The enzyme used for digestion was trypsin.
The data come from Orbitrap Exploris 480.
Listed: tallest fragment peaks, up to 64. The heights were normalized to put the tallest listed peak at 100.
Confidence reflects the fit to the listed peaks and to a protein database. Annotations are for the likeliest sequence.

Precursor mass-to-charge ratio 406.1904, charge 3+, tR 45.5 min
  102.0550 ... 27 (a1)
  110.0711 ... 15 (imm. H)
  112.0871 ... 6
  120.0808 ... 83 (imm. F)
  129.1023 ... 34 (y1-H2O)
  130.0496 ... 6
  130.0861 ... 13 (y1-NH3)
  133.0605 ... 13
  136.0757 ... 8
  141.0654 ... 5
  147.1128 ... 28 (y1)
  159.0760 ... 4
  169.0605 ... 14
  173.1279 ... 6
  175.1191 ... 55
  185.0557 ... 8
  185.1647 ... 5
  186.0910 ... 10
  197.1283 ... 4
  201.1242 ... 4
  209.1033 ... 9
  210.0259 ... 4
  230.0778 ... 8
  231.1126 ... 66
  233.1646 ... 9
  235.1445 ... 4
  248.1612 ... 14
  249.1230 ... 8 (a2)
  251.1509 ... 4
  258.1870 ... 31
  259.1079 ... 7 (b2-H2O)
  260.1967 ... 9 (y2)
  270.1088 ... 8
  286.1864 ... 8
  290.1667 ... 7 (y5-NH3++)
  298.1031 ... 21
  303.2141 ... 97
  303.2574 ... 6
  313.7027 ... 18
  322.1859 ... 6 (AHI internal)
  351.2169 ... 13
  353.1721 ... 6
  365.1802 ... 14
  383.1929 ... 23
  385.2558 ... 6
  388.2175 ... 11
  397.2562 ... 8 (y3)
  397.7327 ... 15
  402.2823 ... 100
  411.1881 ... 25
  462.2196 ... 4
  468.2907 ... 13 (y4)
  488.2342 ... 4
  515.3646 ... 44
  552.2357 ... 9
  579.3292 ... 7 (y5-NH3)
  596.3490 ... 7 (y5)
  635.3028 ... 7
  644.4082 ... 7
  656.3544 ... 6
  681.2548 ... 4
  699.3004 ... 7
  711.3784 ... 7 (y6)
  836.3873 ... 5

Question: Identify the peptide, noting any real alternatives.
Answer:
1. EFDNDQAHIK (confidence 0.99)

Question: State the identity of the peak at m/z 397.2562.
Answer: For m/z 397.2562, the assignment is y3: the last 3 residues (HIK), charge 1+.